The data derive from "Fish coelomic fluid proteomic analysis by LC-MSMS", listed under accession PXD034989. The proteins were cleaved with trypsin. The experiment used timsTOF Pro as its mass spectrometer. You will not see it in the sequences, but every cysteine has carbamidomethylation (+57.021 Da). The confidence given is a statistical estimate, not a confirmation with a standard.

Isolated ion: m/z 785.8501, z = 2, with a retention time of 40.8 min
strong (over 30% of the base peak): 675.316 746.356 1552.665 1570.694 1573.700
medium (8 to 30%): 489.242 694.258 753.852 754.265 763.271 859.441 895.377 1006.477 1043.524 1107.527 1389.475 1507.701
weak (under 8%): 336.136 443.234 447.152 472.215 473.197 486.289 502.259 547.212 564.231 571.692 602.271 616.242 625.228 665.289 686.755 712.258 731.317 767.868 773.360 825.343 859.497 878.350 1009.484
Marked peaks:
| m/z | ion |
|---|---|
| 447.152 | b4-NH3 |
| 472.215 | y4-NH3 |
| 489.242 | y4 |
| 547.212 | b5-H2O |
| 675.316 | y5 |
| 712.258 | b6 |
| 746.356 | y6 |
| 753.852 | precursor-CH4SO++ |
| 825.343 | b7 |
| 859.441 | y7 |
| 1006.477 | y8 |
| 1043.524 | y9-CH4SO |
| 1107.527 | y9 |
| 1570.694 | precursor |
Interpretation: YGNETM(ox)LAWQEGR - 99%
Molecular formula: C67H99N19O23S | Monoisotopic mass: 1569.6882 Da | Precursor mass error: -1.6 ppm | Order taken from the database: Y1-E4, Q10-R13